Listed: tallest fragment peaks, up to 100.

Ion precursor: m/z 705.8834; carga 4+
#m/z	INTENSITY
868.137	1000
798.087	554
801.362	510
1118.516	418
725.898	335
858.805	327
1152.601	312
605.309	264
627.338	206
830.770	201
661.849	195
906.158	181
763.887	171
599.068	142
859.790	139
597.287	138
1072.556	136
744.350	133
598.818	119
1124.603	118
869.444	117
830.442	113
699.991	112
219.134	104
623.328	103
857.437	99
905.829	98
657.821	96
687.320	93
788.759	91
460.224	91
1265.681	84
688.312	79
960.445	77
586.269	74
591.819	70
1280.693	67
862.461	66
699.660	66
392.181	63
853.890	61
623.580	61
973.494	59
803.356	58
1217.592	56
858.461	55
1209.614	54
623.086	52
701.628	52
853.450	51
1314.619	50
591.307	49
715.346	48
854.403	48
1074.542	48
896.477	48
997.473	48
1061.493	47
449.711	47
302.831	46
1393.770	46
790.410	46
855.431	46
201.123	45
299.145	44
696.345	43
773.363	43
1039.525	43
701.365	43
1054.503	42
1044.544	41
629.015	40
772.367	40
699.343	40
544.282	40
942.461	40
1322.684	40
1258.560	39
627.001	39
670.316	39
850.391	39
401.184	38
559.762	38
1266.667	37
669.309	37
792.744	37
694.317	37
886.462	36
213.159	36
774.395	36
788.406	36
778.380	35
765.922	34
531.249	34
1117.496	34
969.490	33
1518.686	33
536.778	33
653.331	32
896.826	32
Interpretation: SVSRNPFANVHLKPTVTNDRSAPLLS
Assignment confidence: 99%
Next best: none close
Modified residues: none | Monoisotopic mass: 2819.5042 Da | Mass error: +0.1 ppm | Protein match: BAR/IMD domain-containing adapter protein 2 (Baiap2, Q8BKX1) | Protein's organism: Mus musculus
Labelled peaks: {"y2-H2O": 201.123, "y2": 219.134, "b10++": 536.778, "b5": 544.282, "b11++": 605.309, "b6-H2O": 623.328, "b12-NH3++": 653.331, "b12++": 661.849, "precursor-NH3++++": 701.628, "b13++": 725.898, "b14-NH3++": 765.922, "b21+++": 774.395, "b7": 788.406, "b22+++": 798.087, "b23+++": 830.442, "b23+++ isotope": 830.770, "y8": 858.461, "b24+++": 868.137, "b25+++": 905.829, "b25+++ isotope": 906.158, "b9": 973.494, "b19++": 1039.525, "b10": 1072.556, "b21-NH3++": 1152.601, "b11": 1209.614, "y23-NH3++": 1265.681, "b12": 1322.684}

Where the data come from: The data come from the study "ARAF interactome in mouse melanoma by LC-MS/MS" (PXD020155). Sample from Mus musculus. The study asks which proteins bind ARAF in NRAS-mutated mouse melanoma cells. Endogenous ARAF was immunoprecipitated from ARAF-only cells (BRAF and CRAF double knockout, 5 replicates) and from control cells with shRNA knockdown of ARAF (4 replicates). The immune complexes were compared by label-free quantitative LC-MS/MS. Sample details: strain: NRAS-mutated mouse melanoma cells; material: cultured melanoma cells; medium: HAM F-12 with 10% fetal bovine serum; extract: anti-ARAF immunoprecipitation, on-bead tryptic digest. Digestion of the proteins employed trypsin. The mass spectrometer used was Q Exactive HF-X, with HCD as the fragmentation method.